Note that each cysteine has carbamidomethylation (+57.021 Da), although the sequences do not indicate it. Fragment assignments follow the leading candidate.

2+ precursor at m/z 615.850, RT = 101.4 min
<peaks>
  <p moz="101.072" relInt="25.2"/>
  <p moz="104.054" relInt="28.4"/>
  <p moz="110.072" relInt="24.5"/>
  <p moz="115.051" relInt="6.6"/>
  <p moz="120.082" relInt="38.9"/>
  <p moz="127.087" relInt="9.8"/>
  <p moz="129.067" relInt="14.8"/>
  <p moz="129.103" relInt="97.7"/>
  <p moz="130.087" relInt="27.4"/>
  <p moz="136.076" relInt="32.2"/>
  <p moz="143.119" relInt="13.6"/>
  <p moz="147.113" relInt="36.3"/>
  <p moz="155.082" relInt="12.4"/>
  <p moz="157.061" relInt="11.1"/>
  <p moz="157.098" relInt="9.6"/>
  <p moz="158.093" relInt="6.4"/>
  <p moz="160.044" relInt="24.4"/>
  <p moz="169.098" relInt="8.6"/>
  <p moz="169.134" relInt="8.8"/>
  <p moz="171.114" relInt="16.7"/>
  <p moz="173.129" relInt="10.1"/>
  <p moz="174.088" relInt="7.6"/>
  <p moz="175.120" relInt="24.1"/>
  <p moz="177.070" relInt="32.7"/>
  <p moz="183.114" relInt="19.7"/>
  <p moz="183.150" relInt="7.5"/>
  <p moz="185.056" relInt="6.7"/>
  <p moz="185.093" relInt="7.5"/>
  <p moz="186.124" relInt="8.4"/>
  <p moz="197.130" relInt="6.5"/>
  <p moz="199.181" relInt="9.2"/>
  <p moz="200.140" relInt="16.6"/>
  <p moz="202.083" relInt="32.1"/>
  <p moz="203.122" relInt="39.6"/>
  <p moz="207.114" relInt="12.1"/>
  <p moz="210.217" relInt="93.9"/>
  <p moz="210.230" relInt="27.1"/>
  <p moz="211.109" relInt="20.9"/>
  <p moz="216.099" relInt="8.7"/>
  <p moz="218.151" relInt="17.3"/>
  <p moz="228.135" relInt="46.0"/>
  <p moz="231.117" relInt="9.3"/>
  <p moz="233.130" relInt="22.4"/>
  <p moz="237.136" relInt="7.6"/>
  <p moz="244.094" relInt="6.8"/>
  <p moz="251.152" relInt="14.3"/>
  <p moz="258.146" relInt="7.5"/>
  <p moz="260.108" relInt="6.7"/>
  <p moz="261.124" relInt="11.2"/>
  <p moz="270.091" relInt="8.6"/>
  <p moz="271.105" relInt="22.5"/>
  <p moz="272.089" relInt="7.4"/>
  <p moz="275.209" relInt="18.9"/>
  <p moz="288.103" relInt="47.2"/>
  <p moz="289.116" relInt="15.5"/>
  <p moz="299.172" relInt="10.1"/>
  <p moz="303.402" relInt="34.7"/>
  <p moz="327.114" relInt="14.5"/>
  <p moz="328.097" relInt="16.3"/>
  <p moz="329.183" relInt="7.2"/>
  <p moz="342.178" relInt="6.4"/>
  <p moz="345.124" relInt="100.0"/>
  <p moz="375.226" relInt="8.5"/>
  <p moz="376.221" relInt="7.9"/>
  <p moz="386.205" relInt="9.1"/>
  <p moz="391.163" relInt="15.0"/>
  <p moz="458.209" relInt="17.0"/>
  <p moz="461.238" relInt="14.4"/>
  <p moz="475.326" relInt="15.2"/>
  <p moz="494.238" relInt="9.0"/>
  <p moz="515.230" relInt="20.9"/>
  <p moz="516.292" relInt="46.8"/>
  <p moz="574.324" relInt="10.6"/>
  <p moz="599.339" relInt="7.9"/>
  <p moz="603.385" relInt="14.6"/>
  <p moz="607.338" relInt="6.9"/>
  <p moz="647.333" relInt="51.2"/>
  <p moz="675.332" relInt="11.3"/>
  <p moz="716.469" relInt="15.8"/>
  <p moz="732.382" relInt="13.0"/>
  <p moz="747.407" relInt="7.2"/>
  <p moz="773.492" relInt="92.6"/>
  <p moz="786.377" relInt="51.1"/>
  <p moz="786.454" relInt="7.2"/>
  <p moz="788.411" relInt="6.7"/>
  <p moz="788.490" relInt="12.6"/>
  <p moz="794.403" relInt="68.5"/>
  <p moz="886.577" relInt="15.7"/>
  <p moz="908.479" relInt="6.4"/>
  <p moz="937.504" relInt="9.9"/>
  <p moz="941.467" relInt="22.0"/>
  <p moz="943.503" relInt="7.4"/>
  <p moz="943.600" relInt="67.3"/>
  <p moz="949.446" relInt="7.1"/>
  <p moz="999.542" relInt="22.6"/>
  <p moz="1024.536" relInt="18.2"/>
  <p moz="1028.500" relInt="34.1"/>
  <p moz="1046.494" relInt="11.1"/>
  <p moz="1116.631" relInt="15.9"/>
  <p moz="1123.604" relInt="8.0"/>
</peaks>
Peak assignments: y1 147.113, y2 275.209, y4 475.326, y5 603.385, y6 716.469, y7 773.492, y8 886.577, y9 943.600, b1 160.044, b2 288.103, b3 345.124, b4 458.209, b5 515.230, y1-H2O 129.103, y1-NH3 130.087, b2-H2O 270.091, b3-H2O 327.114, b3-NH3 328.097, a2 260.108, p-NH3(2+) 607.338, int(GLG) 228.135, int(QGL) 299.172, int(LQS) 329.183, int(GLQS) 386.205, imm(Q) 101.072, imm(M) 104.054
Peptide: [Formyl]-MQGLGLQSLKK
Confidence: fairly confident
Modifications: formylation on the N-terminus; Chemical formula: C53H95N15O16S; Intensity explained: 38%; Taxon: Drosophila melanogaster; Precursor neutral mass: 1229.685 Da

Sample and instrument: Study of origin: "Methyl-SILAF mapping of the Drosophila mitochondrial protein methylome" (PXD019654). The sample is from Drosophila melanogaster. Enzyme used for proteolysis: trypsin. Peptides were fragmented with HCD.